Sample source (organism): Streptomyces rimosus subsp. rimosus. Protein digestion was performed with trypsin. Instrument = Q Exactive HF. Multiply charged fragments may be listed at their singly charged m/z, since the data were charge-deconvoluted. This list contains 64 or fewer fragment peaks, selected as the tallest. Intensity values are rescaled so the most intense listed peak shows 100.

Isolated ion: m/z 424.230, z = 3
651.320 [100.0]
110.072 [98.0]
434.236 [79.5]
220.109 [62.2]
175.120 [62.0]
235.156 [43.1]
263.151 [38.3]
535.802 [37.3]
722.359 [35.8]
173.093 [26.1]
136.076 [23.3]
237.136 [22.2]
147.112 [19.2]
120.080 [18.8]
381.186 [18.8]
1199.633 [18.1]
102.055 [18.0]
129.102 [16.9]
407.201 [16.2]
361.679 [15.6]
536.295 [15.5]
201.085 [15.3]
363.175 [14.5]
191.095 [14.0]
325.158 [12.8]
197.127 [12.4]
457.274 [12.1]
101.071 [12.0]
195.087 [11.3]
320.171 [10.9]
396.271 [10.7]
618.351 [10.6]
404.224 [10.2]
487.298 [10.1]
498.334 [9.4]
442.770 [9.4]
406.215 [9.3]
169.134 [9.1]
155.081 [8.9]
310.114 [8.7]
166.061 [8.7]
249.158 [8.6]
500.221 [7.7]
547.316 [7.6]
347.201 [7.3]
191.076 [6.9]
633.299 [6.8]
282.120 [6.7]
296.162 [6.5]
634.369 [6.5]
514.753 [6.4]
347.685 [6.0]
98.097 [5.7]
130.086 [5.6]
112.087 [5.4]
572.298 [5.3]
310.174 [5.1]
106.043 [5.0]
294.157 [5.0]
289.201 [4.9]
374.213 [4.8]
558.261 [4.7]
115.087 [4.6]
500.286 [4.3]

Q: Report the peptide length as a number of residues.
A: It has 11 residues.

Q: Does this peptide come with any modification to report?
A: Negative.

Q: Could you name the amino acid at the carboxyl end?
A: Arginine (R).

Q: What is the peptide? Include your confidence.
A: AEADTERPLLR
Probability: 99%
Next best: n/a

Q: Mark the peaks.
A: [(102.055, "immonium E"), (112.087, "immonium R-NH3"), (173.093, "a2"), (175.120, "y1"), (201.085, "b2"), (442.770, "y7 2+"), (498.334, "y4"), (500.286, "y8 2+"), (535.802, "y9 2+"), (1199.633, "y10")]

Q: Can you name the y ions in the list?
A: y1, y4, y7, y8, y9 and y10.